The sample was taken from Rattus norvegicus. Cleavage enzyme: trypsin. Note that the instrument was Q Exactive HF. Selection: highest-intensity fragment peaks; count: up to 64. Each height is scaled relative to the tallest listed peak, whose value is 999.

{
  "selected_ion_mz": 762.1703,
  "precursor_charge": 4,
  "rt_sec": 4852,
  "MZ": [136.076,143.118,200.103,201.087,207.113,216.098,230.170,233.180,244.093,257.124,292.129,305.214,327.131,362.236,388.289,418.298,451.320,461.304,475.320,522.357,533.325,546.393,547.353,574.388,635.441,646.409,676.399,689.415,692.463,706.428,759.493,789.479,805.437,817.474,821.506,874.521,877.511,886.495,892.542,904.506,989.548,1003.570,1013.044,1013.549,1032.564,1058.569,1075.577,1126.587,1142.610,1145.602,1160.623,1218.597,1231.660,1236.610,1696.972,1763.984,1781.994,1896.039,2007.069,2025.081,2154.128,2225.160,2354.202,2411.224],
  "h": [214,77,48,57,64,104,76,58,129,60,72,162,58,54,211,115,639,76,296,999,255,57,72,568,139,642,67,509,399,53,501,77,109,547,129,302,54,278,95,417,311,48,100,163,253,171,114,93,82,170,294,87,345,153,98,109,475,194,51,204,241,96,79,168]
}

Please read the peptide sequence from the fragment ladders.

Precursor record: m/z 762.1703 | charge 4+ | neutral mass 3044.652 Da.

Here is the y series, read from the C-terminus and starting from water plus a proton (19.018):
y1 451.320: +432.302 = K(+304.21)
y2 522.357: +71.037 = A
y3 635.441: +113.084 = L/I
y4 692.463: +57.022 = G
y5 821.506: +129.043 = E
y6 892.542: +71.036 = A
y(n) 1696.972: +804.430 = a gap of unknown composition
Intact peptide (MH+) less the final y ion: 1348.69 = a gap of unknown composition

Reading from the N-terminal end, the b series starts at a proton (1.007):
b1 418.298: +417.291 = L/I with the terminal +304.21
b2 533.325: +115.027 = D
b3 646.409: +113.084 = L/I
b4 759.493: +113.084 = L/I
b5 874.521: +115.028 = D
b6 989.548: +115.027 = D
b8 1236.610: +247.062 = a mass that would fit C(+57.02) + S
b10 1781.994: +545.384 = a mass that would fit K(+304.21) + L/I
b11 1896.039: +114.045 = N
b12 2025.081: +129.042 = E
b13 2154.128: +129.047 = E
b14 2225.160: +71.032 = A
b15 2354.202: +129.042 = E
b16 2411.224: +57.022 = G
Last b ion to whole peptide (MH+, less water): 616.42 = a gap of unknown composition

Joining the ladders at b 1236.610 and y 1696.972: 113.08 = L/I
Joining the ladders at b 1781.994 and y 1696.972: 432.30 = K(+304.21)

From these steps alone: [TMTpro]-LDLLDD<247.062>LK[TMTpro]NEEAEGLAK[TMTpro]. Leu and Ile weigh the same, so both are written L.

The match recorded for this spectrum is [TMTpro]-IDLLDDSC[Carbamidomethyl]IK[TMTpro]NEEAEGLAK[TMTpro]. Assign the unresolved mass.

The gap of 247.062 is SC[Carbamidomethyl], calculated 247.063.
The peptide's calculated mass is 3044.652 Da.

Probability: 99%
Peak assignments: y1 451.320 | y2 522.357 | y3 635.441 | y4 692.463 | y5 821.506 | y6 892.542 | y10 1696.972 | b1 418.298 | b2 533.325 | b3 646.409 | b4 759.493 | b5 874.521 | b6 989.548 | b8 1236.610 | b10 1781.994 | b11 1896.039 | b12 2025.081 | b12++ 1013.044 | b13 2154.128 | b14 2225.160 | b15 2354.202 | b16 2411.224 | y7-H2O 1003.570 | b7-H2O 1058.569 | b8-H2O 1218.597 | b10-H2O 1763.984 | b12-H2O 2007.069 | internal EA 201.087 | internal NE-CO 216.098 | internal NE 244.093 | internal IK[TMTpro] 546.393 | internal K[TMTpro]N 547.353 | internal K[TMTpro]NE 676.399 | internal C[Carbamidomethyl]IK[TMTpro] 706.428 | internal IK[TMTpro]NE 789.479 | internal K[TMTpro]NEE 805.437 | tag ion 305.214 | b12++ isotope 1013.549